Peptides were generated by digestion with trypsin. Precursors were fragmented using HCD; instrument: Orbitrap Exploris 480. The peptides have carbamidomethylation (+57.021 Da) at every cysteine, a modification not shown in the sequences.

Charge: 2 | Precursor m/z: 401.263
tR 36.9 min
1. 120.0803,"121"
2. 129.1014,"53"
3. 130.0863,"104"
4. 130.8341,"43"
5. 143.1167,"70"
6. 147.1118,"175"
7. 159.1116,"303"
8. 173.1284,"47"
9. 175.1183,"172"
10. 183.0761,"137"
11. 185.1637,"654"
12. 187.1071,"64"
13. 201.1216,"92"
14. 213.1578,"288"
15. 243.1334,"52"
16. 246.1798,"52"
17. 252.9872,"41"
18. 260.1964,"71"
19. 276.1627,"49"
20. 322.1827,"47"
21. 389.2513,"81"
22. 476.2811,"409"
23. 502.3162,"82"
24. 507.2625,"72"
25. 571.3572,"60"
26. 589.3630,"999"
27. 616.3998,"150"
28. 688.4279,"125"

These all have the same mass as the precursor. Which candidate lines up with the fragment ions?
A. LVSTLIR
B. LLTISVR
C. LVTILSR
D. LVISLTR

D, i.e. LVISLTR.

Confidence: 0.99
Peak annotations: {"173.1284": "internal-IS-28", "175.1183": "y1", "185.1637": "a2", "201.1216": "internal-IS", "213.1578": "b2", "276.1627": "y2", "389.2513": "y3", "476.2811": "y4", "571.3572": "y5-18", "589.3630": "y5", "688.4279": "y6"}